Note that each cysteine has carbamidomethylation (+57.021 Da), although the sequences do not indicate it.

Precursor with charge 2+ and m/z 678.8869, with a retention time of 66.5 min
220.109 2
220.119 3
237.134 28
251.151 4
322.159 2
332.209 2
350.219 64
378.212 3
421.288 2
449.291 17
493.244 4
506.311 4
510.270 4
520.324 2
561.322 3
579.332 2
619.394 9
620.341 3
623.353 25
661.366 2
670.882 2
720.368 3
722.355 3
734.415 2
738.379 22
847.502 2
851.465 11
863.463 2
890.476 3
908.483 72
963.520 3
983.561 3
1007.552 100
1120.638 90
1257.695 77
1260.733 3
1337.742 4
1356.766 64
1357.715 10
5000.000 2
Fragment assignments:
b(2)+ 237.134
int(HL) 251.151
b(3)-H2O+ 332.209
b(3)+ 350.219
b(4)+ 449.291
y(4)-NH3+ 493.244
b(5)+ 506.311
y(4)+ 510.270
b(6)+ 619.394
y(11)-H2O++ 620.341
y(5)+ 623.353
y(6)-H2O+ 720.368
b(7)+ 734.415
y(6)+ 738.379
b(8)+ 847.502
y(7)+ 851.465
y(8)-H2O+ 890.476
y(8)+ 908.483
y(9)+ 1007.552
y(10)+ 1120.638
y(11)+ 1257.695
precursor+ 1356.766
Peptide call: VHLVGIDIFTSR
P(correct): 0.99
Molecular formula: C62H101N17O17; Mass error: +2.3 ppm

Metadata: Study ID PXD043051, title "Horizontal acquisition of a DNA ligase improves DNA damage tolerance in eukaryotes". The sample under study is from Adineta vaga. Sample details: material: whole animal soluble protein extract. The proteins had been digested by trypsin. Tandem mass spectra were obtained on timsTOF Pro.